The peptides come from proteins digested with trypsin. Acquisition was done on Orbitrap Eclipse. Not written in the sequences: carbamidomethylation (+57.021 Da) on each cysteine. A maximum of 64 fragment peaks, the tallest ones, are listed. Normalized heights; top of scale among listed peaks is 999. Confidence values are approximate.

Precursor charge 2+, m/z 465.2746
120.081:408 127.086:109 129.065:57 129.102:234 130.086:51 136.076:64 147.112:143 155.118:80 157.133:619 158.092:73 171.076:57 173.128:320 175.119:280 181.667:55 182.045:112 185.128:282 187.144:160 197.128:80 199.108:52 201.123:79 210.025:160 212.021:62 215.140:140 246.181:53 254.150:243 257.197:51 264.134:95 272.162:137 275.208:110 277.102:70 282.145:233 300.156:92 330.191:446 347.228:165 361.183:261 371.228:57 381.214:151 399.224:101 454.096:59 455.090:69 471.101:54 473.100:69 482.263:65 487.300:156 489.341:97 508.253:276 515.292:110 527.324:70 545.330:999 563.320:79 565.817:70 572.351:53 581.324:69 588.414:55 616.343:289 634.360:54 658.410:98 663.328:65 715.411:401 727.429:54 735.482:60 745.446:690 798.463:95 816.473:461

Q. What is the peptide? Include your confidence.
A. {"LTVEQAIR": "confident"}

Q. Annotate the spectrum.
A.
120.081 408 ?
127.086 109 ?
129.065 57 ?
129.102 234 ?
130.086 51 ?
136.076 64 ?
147.112 143 ?
155.118 80 ?
157.133 619 ?
158.092 73 y1-NH3
171.076 57 ?
173.128 320 ?
175.119 280 y1
181.667 55 ?
182.045 112 ?
185.128 282 ?
187.144 160 a2
197.128 80 b2-H2O
199.108 52 ?
201.123 79 ?
210.025 160 ?
212.021 62 ?
215.140 140 b2
246.181 53 ?
254.150 243 ?
257.197 51 ?
264.134 95 ?
272.162 137 ?
275.208 110 ?
277.102 70 ?
282.145 233 ?
300.156 92 ?
330.191 446 ?
347.228 165 ?
361.183 261 ?
371.228 57 ?
381.214 151 ?
399.224 101 ?
454.096 59 ?
455.090 69 ?
471.101 54 ?
473.100 69 ?
482.263 65 ?
487.300 156 y4
489.341 97 ?
508.253 276 ?
515.292 110 ?
527.324 70 ?
545.330 999 ?
563.320 79 ?
565.817 70 ?
572.351 53 ?
581.324 69 ?
588.414 55 ?
616.343 289 y5
634.360 54 ?
658.410 98 ?
663.328 65 ?
715.411 401 y6
727.429 54 ?
735.482 60 ?
745.446 690 ?
798.463 95 ?
816.473 461 ?
Probably co-isolated: LASLPTTVK, charge 2, m/z 465.29; its peaks: y1 147.112, b2 185.128, y2 246.181, b3 272.162, y3 347.228, y5 545.330, y6 658.410, y7 745.446